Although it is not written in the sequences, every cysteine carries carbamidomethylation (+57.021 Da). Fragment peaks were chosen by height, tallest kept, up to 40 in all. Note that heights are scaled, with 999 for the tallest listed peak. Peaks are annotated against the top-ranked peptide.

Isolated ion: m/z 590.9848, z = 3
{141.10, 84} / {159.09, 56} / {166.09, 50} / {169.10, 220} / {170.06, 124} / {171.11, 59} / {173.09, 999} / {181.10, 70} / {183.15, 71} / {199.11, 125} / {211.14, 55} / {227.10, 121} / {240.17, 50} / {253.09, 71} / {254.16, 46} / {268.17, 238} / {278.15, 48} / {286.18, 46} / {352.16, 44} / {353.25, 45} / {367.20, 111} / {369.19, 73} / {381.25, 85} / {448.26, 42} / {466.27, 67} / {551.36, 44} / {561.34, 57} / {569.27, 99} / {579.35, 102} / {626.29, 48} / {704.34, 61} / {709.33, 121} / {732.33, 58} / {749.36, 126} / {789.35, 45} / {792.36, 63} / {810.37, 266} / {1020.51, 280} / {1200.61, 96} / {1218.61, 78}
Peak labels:
internal PA-28	141.10
internal PA	169.10
internal AV	171.11
y2	173.09
internal TP-18	181.10
internal PL-28	183.15
internal TP	199.11
internal PL	211.14
y3-18	268.17
y3	286.18
internal PTPA	367.20
internal PAVL	381.25
internal PTPAV	466.27
internal PTPAVL	579.35
b7	709.33
b8-18	792.36
b8	810.37
b10	1020.51
b12-18	1200.61
b12	1218.61
Assignment: GDLSQHATPLPTPAVLPG
Reliability: 90%
Alternative assignments: -
Modified residues: none | Calculated monoisotopic mass: 1769.9312 Da | Precursor error: +0.8 ppm | Intensity explained: 71% | Bonds covered: 6 of 17 | Protein match: Target of Myb1 membrane trafficking protein (Tom1, O88746) | Measured neutral mass: 1769.933 Da | Residues whose order the peaks leave open: G1-A7, P9-L10, P11-T12, P13-V15, P17-G18

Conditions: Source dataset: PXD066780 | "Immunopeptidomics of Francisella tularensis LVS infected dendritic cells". Protease: none. The mass spectrometer used for acquisition was Q Exactive.